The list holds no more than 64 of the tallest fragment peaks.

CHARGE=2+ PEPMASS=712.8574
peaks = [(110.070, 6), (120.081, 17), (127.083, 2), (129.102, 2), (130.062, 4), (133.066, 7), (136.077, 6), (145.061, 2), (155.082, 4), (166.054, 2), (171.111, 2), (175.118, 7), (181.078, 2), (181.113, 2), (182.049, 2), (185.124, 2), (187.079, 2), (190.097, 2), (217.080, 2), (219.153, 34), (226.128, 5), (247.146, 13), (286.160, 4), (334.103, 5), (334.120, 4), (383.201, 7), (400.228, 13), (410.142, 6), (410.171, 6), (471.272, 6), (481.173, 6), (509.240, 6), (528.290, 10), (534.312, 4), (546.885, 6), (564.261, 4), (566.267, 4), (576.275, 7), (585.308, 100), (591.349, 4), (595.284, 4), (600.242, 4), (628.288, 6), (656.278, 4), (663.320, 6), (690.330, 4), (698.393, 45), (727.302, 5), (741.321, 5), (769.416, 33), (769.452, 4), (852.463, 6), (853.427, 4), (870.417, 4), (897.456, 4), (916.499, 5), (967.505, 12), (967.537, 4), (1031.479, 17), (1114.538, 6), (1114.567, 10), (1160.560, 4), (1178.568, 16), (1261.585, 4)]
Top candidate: VFFDM(+15.99)AIGGAPAGR
Confidence in the match: secure, 99%
Precursor mass error: +5.9 ppm
Intensity explained: 62%
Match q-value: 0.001
Protein match: Peptidyl-prolyl cis-trans isomerase (G4B88_006676, A0A7J6EG53)
Protein positions: 6-19
Neutral mass: 1423.700 Da
Order not fixed by the main ion series: P11-G13
Peaks accounted for: 120.081: Imm-F, 171.111: internal IG, 175.118: y1, 219.153: a2, 247.146: b2, 383.201: y4-17, 400.228: y4, 410.171: internal FFD, 471.272: y5, 481.173: internal FDM(+15.99)A, 509.240: b4, 528.290: y6, 585.308: y7, 656.278: b5, 663.320: y13^2+, 698.393: y8, 727.302: b6, 1031.479: y11, 1114.567: y12-64, 1160.560: y12-18, 1178.568: y12

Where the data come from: Material from Cannabis sativa was analysed. Conditions of this sample: material: hypocotyl; treatment: cadmium + silicon. Proteins were subjected to digestion with trypsin. Note that the data were acquired on TripleTOF 6600 with CID fragmentation.